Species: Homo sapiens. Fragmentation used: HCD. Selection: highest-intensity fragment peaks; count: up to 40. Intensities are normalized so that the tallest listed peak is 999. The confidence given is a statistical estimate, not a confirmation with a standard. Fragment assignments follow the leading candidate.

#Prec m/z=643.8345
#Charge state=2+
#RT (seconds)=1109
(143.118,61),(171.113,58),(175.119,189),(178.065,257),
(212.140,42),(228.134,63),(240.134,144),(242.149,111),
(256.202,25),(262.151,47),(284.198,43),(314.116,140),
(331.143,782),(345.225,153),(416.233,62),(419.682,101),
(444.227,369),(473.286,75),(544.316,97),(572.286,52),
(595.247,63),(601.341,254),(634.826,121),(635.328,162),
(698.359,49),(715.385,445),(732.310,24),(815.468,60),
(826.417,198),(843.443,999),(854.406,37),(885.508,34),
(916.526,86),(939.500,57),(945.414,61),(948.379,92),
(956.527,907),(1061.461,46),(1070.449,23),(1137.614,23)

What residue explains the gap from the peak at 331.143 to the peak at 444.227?
A gap of 113.084 fits leucine or isoleucine (L/I), residue mass 113.084.

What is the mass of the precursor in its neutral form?
Computed: 1285.654 Da. Method: (m/z − 1.00728) × 2.

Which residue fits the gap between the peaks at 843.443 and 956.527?
The gap is 113.084, which matches leucine or isoleucine (L/I), residue mass 113.084.

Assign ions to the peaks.
143.118: GI-CO internal, 171.113: GI internal, 175.119: y1, 242.149: IQ internal, 314.116: b2-NH3, 331.143: b2, 345.225: y3, 416.233: a3, 444.227: b3, 473.286: y4, 544.316: y5, 572.286: b4, 601.341: y6, 634.826: precursor-H2O²⁺, 635.328: precursor-NH3²⁺, 698.359: y7-NH3, 715.385: y7, 826.417: y8-NH3, 843.443: y8, 939.500: y9-NH3, 956.527: y9

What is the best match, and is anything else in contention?
[+42.0106]-C[+57.0215]KIQNGAQGIR
Match confidence: very strong
Close rivals: n/a

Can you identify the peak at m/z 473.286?
For m/z 473.286, the assignment is y4: the last 4 residues (QGIR), charge 1+.

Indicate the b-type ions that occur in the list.
b2, b3 and b4.